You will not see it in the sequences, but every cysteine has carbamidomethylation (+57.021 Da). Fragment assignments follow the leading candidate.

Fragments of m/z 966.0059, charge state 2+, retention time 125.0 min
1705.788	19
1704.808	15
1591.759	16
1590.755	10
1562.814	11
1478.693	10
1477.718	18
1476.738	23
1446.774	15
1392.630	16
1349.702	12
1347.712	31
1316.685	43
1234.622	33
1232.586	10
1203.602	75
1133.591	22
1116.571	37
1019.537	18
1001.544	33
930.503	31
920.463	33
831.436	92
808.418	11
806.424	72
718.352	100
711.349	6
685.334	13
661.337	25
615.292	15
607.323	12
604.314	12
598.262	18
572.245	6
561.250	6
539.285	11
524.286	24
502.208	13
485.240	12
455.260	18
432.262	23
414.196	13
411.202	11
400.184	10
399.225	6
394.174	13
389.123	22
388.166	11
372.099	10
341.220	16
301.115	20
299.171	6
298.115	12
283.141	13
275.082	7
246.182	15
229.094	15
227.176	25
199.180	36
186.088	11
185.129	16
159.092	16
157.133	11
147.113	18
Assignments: 147.113 y_1, 246.182 y_2, 524.286 y_4, 806.424 y_7, 920.463 y_8, 1019.537 y_9, 1133.591 y_10, 1234.622 y_11, 1347.712 y_12, 1446.774 y_13, 930.503 y_17^2, 185.129 b_2, 485.240 b_5, 1116.571 y_10-NH3, 157.133 a_2, 283.141 internal PGQ, 299.171 internal LGQ, 301.115 internal GQD, 400.184 internal GQDV, 414.196 internal LGQD, 561.250 internal PGQMF
Putative peptide: ALGQDVLTNVNPGQMFVK (prob. 0.99)
PTMs: none
Elemental formula: C85H139N23O26S
Monoisotopic mass: 1929.9982 Da
Precursor mass error: -0.5 ppm
Backbone bonds with an ion: 12 of 17
Protein's organism: Bdellovibrio bacteriovorus
Residues whose order the peaks leave open: G3-D5, P12-Q14, M15-F16

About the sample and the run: Experimental condition: organism: Bdellovibrio bacteriovorus; material: cells; extract: whole cell extract; method: Q Exactive, HCD, 120 min gradient. Digested with trypsin. Tandem mass spectra were obtained by HCD.